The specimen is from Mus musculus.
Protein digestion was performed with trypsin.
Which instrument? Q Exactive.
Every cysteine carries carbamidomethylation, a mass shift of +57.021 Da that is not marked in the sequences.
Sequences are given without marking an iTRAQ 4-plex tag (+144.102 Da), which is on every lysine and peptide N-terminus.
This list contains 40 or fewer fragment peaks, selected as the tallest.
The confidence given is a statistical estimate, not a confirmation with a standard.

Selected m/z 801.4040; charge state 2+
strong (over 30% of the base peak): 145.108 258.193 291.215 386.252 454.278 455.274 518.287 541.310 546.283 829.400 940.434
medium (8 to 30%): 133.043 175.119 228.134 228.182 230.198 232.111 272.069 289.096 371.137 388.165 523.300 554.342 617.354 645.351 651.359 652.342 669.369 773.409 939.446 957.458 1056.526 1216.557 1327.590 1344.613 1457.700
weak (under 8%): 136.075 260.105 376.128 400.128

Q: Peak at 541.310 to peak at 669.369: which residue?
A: The residue mass of glutamine (Q) is 128.059, which matches the gap of 128.059.

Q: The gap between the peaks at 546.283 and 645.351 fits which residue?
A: The residue matching the gap of 99.068 is valine (V), residue mass 99.068.

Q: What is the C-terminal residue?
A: Residue: lysine (K).

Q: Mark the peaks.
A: 291.215 (y1) | 454.278 (y2) | 541.310 (y3) | 669.369 (y4) | 829.400 (y5) | 957.458 (y6) | 1056.526 (y7) | 1216.557 (y8) | 1344.613 (y9) | 258.193 (b1) | 386.252 (b2) | 546.283 (b3) | 645.351 (b4) | 773.409 (b5) | 523.300 (y3-H2O) | 651.359 (y4-H2O) | 652.342 (y4-NH3) | 939.446 (y6-H2O) | 940.434 (y6-NH3) | 1327.590 (y9-NH3) | 230.198 (a1) | 518.287 (a3) | 617.354 (a4) | 228.134 (internal VQ) | 232.111 (internal CV-CO) | 260.105 (internal CV) | 289.096 (internal QC) | 376.128 (internal CQS) | 388.165 (internal QCV) | 133.043 (immonium C(cam)) | 136.075 (immonium Y) | 145.108 (tag ion)

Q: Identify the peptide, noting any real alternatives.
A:
- LQCVQCQSYK - 99%